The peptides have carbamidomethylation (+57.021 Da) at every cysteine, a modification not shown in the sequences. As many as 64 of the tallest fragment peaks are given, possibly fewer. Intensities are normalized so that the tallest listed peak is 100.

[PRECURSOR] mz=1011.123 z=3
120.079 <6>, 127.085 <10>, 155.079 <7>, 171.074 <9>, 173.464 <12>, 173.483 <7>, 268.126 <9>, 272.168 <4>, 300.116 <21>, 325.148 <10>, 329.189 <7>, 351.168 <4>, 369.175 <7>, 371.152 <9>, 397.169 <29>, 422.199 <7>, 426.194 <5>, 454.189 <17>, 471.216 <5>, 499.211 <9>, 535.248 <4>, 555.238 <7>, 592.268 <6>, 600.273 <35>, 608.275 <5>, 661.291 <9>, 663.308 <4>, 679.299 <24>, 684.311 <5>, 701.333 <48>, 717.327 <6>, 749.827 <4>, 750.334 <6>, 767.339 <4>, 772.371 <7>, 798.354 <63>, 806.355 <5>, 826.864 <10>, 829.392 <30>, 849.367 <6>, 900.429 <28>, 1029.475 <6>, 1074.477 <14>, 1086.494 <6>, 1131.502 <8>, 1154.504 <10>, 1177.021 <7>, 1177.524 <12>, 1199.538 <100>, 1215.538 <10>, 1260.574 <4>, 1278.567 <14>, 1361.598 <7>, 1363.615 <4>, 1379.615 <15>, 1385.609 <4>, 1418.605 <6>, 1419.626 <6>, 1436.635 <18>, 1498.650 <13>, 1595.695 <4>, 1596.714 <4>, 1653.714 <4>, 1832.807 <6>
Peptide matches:
- GPP[Oxidation]GPP[Oxidation]GSP[Oxidation]GPQGFTGPP[Oxidation]GEP[Oxidation]GEAGAP[Oxidation]GAMGPR, favoured
Measured neutral mass: 3030.347 Da
Marked peaks: 120.079: Imm-F | 127.085: a2 | 155.079: b2 | 171.074: int(P[Oxidation]G) | 268.126: b3 | 272.168: y2 | 300.116: int(P[Oxidation]GE) | 325.148: b4 | 329.189: y3 | 351.168: y7(2+) | 369.175: int(TGPP[Oxidation]) | 371.152: int(P[Oxidation]GSP[Oxidation]) | 397.169: int(PP[Oxidation]GE) | 422.199: b5 | 499.211: int(P[Oxidation]GEAGA) | 535.248: b6 | 592.268: b7 | 600.273: y13(2+) | 661.291: b8-18 | 679.299: b8 | 684.311: y7-17 | 701.333: y7 | 749.827: y16(2+) | 750.334: y16(2+)+i | 772.371: y8 | 798.354: y17(2+) | 826.864: y18(2+) | 829.392: y9 | 849.367: b10 | 900.429: y10 | 1029.475: y11 | 1074.477: b12 | 1086.494: y12 | 1131.502: b13 | 1177.021: y25(2+) | 1177.524: y25(2+)+i | 1199.538: y13 | 1278.567: b14 | 1361.598: b15-18 | 1379.615: b15 | 1385.609: y15 | 1436.635: b16 | 1498.650: y16 | 1595.695: y17 | 1832.807: b20

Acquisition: Species sampled: Labeo rohita. Sample details: material: intestine tissue; treatment: vehicle (PBS injection); time: 48 hours post infection. Enzyme used for proteolysis: trypsin. Spectra were acquired by HCD fragmentation; the instrument was Orbitrap Fusion.